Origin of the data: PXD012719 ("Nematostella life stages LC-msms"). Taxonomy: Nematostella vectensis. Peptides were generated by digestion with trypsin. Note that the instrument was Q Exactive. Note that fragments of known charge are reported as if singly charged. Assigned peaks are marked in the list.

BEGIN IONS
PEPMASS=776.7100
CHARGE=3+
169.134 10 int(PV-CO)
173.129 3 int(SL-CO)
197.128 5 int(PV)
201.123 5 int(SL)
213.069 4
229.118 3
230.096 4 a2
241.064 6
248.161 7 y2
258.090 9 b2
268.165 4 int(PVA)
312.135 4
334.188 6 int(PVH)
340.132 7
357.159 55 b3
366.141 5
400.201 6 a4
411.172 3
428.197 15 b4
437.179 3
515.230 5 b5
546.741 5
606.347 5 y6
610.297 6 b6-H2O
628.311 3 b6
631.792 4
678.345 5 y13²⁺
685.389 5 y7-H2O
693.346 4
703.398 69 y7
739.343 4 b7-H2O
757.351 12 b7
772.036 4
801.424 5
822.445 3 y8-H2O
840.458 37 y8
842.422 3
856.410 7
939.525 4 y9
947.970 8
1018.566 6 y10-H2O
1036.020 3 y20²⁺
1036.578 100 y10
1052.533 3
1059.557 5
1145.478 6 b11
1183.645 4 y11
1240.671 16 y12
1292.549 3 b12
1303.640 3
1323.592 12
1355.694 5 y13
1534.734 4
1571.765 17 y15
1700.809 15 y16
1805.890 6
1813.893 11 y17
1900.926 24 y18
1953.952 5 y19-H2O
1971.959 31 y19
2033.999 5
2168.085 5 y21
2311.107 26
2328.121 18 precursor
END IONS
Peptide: C(+57.02)PVASLESEDGFPVHPSGTLTK [very high, 99%]
PTMs: carbamidomethylation on C1 | Elemental formula: C101H158N26O35S | Mass error: -0.9 ppm | Bond coverage: 16 of 21 | From protein: Arrestin C-terminal-like domain-containing protein (NEMVEDRAFT_v1g97737, A7RYJ9) | Protein positions: 248-269 | Measured neutral mass: 2327.108 Da